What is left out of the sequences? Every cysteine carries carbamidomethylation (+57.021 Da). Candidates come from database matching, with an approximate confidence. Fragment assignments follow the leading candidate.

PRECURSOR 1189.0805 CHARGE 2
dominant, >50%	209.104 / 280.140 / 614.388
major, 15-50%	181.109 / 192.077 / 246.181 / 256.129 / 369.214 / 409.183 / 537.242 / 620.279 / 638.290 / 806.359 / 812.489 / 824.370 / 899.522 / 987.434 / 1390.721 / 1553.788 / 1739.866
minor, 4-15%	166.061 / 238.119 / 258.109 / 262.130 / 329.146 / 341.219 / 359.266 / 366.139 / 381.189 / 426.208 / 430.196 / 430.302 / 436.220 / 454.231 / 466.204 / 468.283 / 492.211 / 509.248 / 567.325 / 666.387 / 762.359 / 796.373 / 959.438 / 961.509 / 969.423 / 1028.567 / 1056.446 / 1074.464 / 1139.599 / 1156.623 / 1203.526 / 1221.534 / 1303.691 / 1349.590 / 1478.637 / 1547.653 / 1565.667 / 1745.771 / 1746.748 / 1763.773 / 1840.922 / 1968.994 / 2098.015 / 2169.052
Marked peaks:
ion	m/z
a2	181.109
b2	209.104
internal-PSA-H2O	238.119
y2	246.181
internal-PSA	256.129
internal-EQ	258.109
b3-H2O	262.130
b3	280.140
internal-AEQ	329.146
y3	359.266
internal-PSAI	369.214
a4	381.189
b4	409.183
internal-AEQT	430.196
y4	430.302
internal-PTPSA	454.231
internal-HAEQ	466.204
internal-PSAIV	468.283
internal-SFQE	492.211
a5	509.248
b5	537.242
y6	614.388
b6-H2O	620.279
b6	638.290
a7	796.373
b7-H2O	806.359
y8	812.489
b7	824.370
y9	899.522
a8	959.438
b8-H2O	969.423
b8	987.434
y10	1028.567
b9-H2O	1056.446
b9	1074.464
y11-NH3	1139.599
y11	1156.623
b10-H2O	1203.526
b10	1221.534
y12	1303.691
b11	1349.590
y13	1390.721
b12	1478.637
b13-H2O	1547.653
y14	1553.788
b13	1565.667
y15	1739.866
b15-H2O	1745.771
b15-NH3	1746.748
b15	1763.773
y16	1840.922
y18	2098.015
y19	2169.052
Sequence: AHAEQTWYSFQESPTPSAIVK (prob. 99%)
Formula: C108H157N27O34
Calculated mass: 2376.1386 Da
Share of listed intensity explained: 90%
Bond coverage: 16 of 20
From protein: MICOS complex subunit MIC27 (moma-1, Q21154)
Taxon: Caenorhabditis elegans
Neutral mass: 2376.146 Da
Order taken from the database: A1-H2, P14-T15, P16-S17, V20-K21

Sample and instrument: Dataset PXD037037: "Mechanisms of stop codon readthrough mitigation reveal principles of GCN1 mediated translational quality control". Species listed for the study: Caenorhabditis elegans and Homo sapiens. The enzyme used for digestion was trypsin. The mass spectrometer used was Q Exactive HF, with HCD as the fragmentation method.